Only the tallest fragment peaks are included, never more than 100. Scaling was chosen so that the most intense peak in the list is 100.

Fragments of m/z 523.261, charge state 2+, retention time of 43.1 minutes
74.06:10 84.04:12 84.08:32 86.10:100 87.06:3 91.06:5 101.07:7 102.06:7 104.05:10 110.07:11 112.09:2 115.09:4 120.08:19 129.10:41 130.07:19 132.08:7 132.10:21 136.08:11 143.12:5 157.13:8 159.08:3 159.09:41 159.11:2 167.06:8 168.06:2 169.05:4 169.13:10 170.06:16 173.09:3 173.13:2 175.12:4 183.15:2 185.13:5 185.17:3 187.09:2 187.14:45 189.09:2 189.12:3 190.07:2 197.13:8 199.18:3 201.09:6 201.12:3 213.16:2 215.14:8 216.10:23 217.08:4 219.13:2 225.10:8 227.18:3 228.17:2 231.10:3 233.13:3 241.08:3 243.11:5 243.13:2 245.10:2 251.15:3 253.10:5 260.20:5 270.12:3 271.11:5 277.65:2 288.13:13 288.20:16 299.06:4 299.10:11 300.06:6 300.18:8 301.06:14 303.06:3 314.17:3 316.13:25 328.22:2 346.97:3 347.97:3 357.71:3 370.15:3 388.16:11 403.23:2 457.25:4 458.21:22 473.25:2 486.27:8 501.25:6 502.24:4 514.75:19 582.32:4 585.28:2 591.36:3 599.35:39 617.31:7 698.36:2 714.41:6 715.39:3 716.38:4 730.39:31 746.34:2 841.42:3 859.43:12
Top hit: WEMPVDRL
Chance of being right: 99%
Chemical formula: C47H72N12O13S | Monoisotopic mass: 1044.5063 Da | Matched intensity: 40% | Backbone bonds with an ion: 6 of 7 | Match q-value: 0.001 | Protein: Ankyrin repeat domain-containing protein 12 (ANKRD12, Q6UB98) | Location: 1419-1426 | Taxon: Homo sapiens | Observed mass: 1044.507 Da | Order taken from the database: P4-V5
Ions assigned: {"y1": 132.10, "y2": 288.20, "y3": 403.23, "y5": 599.35, "y5^2": 300.18, "y6": 730.39, "y7": 859.43, "b2": 316.13, "y5-17": 582.32, "y7-18": 841.42, "a2": 288.13, "precursor-17^2": 514.75, "imm. E-18": 84.04, "imm. L/I": 86.10, "imm. E": 102.06, "imm. M": 104.05, "imm. R-17": 112.09, "imm. W": 159.09}

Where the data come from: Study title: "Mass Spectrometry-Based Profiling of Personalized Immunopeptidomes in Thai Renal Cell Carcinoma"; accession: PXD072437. Organism: Homo sapiens. No enzymatic digestion preceded the measurement of these peptides. Acquired on Q Exactive HF.